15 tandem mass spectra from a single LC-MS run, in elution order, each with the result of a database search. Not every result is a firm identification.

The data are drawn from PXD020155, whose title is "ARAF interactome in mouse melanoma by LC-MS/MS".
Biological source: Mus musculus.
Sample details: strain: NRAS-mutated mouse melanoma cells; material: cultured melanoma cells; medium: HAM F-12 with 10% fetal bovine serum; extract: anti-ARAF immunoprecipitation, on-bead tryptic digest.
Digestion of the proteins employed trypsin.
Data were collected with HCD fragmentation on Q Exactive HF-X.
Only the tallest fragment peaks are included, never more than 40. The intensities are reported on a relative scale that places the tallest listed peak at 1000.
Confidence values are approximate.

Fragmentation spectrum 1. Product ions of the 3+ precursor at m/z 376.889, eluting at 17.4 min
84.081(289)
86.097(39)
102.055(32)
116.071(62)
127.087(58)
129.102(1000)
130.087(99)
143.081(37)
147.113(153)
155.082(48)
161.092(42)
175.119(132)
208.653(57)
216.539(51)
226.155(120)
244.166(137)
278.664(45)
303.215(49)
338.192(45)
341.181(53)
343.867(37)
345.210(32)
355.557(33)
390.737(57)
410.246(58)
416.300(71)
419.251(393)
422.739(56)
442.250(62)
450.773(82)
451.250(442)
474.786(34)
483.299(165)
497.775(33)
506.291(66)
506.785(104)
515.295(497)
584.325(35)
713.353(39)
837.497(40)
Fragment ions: 175.12 (y1 +R); 303.22 (y2 +K); 416.30 (y3 +L); 208.65 (y3 2+); 450.77 (y7 2+); 515.30 (y8 2+ +E); 343.87 (y8 3+); 713.35 (b6); 506.29 (y8-H2O 2+); 506.79 (y8-NH3 2+); 84.08 (imm K-NH3); 86.10 (imm L/I); 102.06 (imm E)
Potential peptides:
#1 VERQAELKR | secure

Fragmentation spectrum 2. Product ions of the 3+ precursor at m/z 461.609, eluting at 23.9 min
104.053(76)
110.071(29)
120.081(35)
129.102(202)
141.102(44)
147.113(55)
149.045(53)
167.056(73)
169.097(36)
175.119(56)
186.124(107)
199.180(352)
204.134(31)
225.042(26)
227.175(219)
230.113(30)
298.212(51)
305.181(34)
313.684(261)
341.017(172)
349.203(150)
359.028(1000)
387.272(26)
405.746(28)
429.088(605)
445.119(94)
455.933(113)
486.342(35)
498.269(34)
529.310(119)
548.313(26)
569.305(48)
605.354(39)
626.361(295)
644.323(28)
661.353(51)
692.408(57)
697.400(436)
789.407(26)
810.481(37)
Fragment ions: 175.12 (y1 +R); 387.27 (y3 +VL); 486.34 (y4 +V); 548.31 (b10 2+); 605.35 (y10-NH3 2+); 129.10 (a2); 186.12 (a3); 455.93 (precursor-NH3 3+); 110.07 (imm H)
Potential peptides:
#1 GVGRRYAHVVLR | favoured

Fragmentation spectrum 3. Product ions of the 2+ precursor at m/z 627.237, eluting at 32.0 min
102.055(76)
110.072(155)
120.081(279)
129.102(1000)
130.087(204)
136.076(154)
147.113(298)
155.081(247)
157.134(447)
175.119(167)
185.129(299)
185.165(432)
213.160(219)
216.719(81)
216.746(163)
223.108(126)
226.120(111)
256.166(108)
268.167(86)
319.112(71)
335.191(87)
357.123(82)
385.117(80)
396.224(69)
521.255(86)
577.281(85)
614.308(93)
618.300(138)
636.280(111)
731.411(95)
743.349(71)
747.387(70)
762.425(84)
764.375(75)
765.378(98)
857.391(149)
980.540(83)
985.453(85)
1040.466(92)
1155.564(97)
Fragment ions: nothing assigned
Potential peptides: no peptide assigned

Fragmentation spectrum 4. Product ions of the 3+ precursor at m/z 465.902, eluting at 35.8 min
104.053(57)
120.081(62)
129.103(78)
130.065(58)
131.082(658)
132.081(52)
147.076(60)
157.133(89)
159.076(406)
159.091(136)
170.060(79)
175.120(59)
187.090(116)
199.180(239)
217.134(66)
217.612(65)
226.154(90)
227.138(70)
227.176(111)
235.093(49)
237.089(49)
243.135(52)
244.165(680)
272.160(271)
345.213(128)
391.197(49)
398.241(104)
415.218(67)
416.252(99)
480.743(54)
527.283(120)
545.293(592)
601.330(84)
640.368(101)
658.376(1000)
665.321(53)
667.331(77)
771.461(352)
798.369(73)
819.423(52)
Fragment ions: nothing assigned
Potential peptides: unassigned
A peptide near this m/z would explain some peaks: SAILEATPK, charge 2, m/z 465.27; its peaks: 159.08 (b2); 244.17 (y2); 272.16 (b3); 345.21 (y3); 416.25 (y4); 545.29 (y5); 658.38 (y6); 771.46 (y7)

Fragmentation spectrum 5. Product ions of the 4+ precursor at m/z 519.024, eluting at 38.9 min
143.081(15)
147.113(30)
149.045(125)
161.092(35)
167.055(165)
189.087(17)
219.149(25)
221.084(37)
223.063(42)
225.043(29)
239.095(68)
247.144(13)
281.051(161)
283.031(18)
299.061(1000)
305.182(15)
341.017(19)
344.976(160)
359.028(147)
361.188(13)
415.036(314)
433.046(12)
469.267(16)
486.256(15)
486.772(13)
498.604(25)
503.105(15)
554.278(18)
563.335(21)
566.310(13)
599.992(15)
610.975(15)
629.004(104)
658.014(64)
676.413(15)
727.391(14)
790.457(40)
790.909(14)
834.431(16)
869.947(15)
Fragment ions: 147.11 (y1 +K); 305.18 (y3 +SA); 727.39 (y14 2+); 566.31 (y16 3+ +SR); 599.99 (y17 3+ +T); 629.00 (y18 3+ +S); 658.01 (y19 3+ +S); 189.09 (b2 +TS); 486.26 (y9-NH3 2+); 161.09 (a2)
Potential peptides:
#1 TSSTSRPASLPRVPAMESAK | probable

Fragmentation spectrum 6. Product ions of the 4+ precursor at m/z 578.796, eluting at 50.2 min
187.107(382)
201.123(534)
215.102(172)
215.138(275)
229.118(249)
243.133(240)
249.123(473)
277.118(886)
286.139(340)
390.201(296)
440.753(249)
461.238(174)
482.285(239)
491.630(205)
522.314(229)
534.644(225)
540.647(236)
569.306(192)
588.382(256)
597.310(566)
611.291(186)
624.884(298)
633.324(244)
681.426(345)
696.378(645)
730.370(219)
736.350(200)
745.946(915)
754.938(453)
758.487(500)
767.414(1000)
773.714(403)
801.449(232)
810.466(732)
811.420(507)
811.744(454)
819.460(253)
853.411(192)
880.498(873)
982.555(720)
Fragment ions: 390.20 (y9 3+); 633.32 (y10 2+ +P); 730.37 (y12 2+ +PP); 611.29 (b6); 853.41 (b8 +IE)
Potential peptides:
#1 GGRPNEIEPPPPEMPPWQKR | uncertain
Further peaks fit a co-eluting peptide: FELAVDAVHR, charge 2, m/z 578.81; its peaks: 277.12 (b2); 461.24 (b4); 482.29 (y4); 597.31 (y5); 696.38 (y6); 767.41 (y7); 880.50 (y8)

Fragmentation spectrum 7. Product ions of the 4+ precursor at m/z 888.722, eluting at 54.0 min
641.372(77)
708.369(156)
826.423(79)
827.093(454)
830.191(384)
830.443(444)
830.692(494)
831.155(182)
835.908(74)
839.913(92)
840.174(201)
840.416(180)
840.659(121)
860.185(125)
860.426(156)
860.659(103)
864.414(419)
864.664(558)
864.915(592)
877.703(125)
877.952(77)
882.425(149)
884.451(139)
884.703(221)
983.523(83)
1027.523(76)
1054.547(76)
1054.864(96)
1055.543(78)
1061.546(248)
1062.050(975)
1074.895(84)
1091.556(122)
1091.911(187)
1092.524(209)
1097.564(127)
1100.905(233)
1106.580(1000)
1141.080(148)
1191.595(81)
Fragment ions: nothing assigned
Potential peptides: none found

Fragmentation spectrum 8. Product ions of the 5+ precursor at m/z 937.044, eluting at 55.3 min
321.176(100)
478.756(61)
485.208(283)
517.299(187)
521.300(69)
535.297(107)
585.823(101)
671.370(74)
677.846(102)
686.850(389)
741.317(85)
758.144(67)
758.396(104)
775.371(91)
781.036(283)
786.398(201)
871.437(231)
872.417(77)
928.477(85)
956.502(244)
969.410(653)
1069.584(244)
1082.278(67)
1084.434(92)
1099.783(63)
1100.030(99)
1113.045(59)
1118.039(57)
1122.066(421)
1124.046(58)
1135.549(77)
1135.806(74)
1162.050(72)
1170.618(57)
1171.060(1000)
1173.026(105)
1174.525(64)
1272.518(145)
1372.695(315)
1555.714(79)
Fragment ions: nothing assigned
Potential peptides: no peptide assigned

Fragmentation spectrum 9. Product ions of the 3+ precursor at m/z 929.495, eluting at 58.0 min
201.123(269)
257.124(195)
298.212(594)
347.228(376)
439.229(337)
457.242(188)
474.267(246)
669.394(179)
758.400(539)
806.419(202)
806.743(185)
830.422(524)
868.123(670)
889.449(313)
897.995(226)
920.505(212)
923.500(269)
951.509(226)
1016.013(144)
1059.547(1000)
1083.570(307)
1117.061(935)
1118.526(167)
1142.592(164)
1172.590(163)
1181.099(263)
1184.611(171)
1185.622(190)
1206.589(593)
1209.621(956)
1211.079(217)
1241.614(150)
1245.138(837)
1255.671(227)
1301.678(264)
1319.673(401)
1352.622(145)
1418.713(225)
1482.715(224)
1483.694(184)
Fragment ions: 347.23 (y3 +SLK); 951.51 (y18 2+); 1059.55 (y20 2+ +SE); 1117.06 (y21 2+ +D); 1181.10 (y22 2+ +K); 1209.62 (y23 2+ +G); 1245.14 (y24 2+ +A); 830.42 (y24 3+); 1301.68 (y25 2+ +L); 868.12 (y25 3+); 298.21 (b3 +ALL); 669.39 (b7); 1172.59 (b12); 201.12 (y4-NH3 2+); 923.50 (precursor-H2O 3+); 257.12 (int. QQ); 457.24 (int. SLQQ)
Potential peptides:
#1 ALLAGKDSETGENIRQAASSLQQASLK | probable

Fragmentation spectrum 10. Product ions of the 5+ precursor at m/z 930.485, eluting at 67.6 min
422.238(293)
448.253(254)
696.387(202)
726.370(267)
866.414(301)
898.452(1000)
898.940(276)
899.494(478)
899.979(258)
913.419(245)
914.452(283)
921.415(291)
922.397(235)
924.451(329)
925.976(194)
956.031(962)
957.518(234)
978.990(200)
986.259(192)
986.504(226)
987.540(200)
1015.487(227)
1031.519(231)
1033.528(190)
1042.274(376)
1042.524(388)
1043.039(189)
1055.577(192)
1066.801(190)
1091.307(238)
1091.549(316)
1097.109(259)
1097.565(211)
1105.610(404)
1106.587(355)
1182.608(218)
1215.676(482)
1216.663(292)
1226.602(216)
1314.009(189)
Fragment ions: nothing assigned
Potential peptides: no peptide assigned

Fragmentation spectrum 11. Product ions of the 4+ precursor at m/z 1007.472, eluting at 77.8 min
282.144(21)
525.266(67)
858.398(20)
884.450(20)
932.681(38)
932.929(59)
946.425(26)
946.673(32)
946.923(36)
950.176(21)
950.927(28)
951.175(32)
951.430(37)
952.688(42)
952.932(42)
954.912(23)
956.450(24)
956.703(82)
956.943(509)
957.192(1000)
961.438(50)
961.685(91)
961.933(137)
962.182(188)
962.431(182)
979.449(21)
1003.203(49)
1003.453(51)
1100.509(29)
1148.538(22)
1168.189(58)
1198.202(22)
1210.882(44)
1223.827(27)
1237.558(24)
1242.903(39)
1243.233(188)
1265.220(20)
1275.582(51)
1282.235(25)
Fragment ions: nothing assigned
Potential peptides: unassigned

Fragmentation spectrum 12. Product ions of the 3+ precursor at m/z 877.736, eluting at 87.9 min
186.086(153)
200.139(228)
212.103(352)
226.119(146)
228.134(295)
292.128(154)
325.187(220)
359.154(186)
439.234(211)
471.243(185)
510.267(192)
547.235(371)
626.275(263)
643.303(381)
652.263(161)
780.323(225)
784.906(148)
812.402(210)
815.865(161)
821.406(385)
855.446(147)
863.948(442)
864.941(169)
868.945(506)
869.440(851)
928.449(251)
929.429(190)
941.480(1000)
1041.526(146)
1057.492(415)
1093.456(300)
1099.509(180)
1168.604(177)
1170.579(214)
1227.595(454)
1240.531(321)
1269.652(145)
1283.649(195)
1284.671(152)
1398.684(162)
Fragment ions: nothing assigned
Potential peptides: no reliable match

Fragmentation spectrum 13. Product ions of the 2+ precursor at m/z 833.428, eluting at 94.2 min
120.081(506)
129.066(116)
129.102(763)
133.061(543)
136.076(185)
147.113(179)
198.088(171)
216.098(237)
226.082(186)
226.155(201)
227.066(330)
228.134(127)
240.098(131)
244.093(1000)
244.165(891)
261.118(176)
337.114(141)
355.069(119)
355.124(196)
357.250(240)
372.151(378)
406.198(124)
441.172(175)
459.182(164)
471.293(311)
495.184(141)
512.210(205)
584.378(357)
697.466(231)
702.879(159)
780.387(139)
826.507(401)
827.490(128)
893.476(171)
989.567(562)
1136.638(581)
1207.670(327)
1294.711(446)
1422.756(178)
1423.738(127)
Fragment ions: nothing assigned
Potential peptides: none found

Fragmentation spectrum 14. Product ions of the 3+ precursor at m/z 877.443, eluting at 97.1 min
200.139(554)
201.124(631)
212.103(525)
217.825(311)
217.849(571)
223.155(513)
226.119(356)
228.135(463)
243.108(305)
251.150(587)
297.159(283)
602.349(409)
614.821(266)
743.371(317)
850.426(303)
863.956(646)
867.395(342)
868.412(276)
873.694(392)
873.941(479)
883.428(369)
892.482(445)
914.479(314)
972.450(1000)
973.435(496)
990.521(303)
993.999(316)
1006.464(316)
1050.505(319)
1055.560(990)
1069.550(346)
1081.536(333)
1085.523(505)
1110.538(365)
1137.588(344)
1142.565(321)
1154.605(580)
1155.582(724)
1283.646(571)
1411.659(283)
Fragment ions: nothing assigned
Potential peptides: no confident match

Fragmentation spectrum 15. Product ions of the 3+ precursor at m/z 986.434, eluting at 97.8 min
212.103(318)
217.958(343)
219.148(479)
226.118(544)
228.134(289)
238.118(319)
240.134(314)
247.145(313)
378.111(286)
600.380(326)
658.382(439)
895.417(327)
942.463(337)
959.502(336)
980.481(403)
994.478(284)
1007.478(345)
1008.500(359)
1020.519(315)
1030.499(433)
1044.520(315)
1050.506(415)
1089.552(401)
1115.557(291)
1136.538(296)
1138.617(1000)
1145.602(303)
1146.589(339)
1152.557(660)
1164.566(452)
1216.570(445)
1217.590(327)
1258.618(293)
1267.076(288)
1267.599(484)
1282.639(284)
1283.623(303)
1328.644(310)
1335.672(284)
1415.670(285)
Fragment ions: nothing assigned
Potential peptides: no confident match